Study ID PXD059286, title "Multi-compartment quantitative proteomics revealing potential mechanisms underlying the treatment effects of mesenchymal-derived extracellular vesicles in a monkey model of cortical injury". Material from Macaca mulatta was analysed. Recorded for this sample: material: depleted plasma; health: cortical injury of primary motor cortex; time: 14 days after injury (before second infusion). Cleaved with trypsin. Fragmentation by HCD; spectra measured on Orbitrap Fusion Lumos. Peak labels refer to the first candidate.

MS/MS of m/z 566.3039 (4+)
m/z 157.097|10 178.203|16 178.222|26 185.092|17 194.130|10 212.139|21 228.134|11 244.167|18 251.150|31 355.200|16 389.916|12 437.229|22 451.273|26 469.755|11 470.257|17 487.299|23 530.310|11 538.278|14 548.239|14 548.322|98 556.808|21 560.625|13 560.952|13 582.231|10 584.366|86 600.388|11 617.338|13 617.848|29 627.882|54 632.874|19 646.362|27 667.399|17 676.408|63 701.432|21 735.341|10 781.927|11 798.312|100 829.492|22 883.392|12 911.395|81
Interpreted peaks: y2+ +PK (244.167); y4+ +SR (487.299); y5+ +I (600.388); y6+ +T (701.432); y7+ +Q (829.492); y10++ +PLK (584.366); y10+++ (389.916); y11++ +S (627.882); y12++ +P (676.408); y12+++ (451.273); b5+ (582.231); b7+ +TD (798.312); b8+ +L (911.395); b10++ +PS (548.239); y12-H2O++ (667.399); internal-PS-CO (157.097); internal-PS (185.092)
Ranked matches: {"C[Pyro-carbamidomethyl]TVTHTDLPSPLKQTISRPK": "70%", "something else": "30%"}
Neutral mass: 2261.186 Da